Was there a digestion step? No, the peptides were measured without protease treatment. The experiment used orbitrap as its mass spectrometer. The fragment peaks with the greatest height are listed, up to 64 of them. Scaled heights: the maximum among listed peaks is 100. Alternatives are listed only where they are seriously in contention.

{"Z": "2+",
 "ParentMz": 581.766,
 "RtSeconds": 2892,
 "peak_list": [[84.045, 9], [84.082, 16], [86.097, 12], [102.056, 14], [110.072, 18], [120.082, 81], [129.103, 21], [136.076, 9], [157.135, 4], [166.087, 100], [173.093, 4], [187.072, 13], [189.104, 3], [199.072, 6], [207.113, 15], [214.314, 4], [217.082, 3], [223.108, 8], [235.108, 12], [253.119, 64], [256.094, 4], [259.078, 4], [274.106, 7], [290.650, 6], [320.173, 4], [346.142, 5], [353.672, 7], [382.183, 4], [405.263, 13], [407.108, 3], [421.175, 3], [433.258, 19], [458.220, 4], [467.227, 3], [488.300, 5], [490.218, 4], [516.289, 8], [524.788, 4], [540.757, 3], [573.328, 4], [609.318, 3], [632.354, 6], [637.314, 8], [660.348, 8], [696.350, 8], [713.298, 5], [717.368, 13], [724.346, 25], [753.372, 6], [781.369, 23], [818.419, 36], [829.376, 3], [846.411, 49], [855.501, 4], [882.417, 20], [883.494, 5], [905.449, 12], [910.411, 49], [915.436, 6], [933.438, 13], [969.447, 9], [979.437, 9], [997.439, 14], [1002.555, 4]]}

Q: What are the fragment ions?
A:
166.087: y1+ +F
253.119: y2+ +S
320.173: b2+ +RY
433.258: b3+ +I
637.314: b5+ +M[+15.9949]G
724.346: b6+ +S
781.369: b7+ +G
910.411: b8+ +E
997.439: b9+ +S
235.108: y2-H2O+
421.175: y4-H2O+
660.348: b6-CH4SO+
353.672: b6-H2O++
717.368: b7-CH4SO+
382.183: b7-H2O++
846.411: b8-CH4SO+
933.438: b9-CH4SO+
979.437: b9-H2O+
490.218: b9-H2O++
405.263: a3+
609.318: a5+
696.350: a6+
753.372: a7+
882.417: a8+
969.447: a9+
187.072: int. GE
199.072: int. ES-H2O
217.082: int. ES
256.094: int. SGE-H2O
274.106: int. SGE
84.045: imm E-H2O
86.097: imm L/I
102.056: imm E
120.082: imm F
136.076: imm Y

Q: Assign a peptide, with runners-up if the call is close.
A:
1. RYIM[+15.9949]GSGESF - 99%

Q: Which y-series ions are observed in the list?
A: y1 and y2.

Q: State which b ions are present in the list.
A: b2, b3, b5, b6, b7, b8 and b9.